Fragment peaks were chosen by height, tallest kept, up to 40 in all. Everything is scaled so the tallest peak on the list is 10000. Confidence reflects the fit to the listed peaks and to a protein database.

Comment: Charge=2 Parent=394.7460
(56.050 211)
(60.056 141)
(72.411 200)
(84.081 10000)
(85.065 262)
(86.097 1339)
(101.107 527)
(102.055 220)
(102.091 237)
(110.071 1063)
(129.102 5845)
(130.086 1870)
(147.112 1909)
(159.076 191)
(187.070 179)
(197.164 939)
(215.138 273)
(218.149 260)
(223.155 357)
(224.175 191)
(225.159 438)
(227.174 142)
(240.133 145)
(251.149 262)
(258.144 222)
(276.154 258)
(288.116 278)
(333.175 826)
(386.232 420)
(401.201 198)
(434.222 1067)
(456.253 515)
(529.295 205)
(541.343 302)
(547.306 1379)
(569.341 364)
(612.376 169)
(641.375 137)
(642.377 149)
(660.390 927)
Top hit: KLLTGEK
Conf.: 0.99
Modifications: none
Theoretical neutral mass: 787.4804 Da
Matched intensity: 82%
Backbone bonds with an ion: 6 of 6
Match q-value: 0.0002
Source protein: TIGR00266 family protein (NITMOv2_4561, A0A0K2GJ25)
Position in protein: 55-61
Species: Nitrospira moscoviensis
Ion assignments: {"84.081": "immonium K-NH3", "86.097": "immonium L/I", "101.107": "a1", "102.055": "immonium E", "129.102": "y1-H2O", "130.086": "y1-NH3", "147.112": "y1", "224.175": "b2-H2O", "225.159": "b2-NH3", "258.144": "y2-H2O", "276.154": "y2", "288.116": "TGE internal", "333.175": "y3", "386.232": "precursor-NH3++", "401.201": "LTGE internal", "434.222": "y4", "529.295": "y5-H2O", "547.306": "y5", "642.377": "b6", "660.390": "y6"}

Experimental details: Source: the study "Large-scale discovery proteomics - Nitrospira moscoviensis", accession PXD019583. The sample derives from Nitrospira moscoviensis. Conditions of this sample: run type: fraction series; strain: M-1; genome: NZ_CP011801.1; material: cells; medium: NOB mineral salts medium with nitrite; setting: membrane bioreactor, steady state; extract: soluble protein fraction, high pH reversed-phase fractionated; fraction: high pH fraction 2. The peptides result from digestion with trypsin. The mass spectrometer used for acquisition was Q Exactive.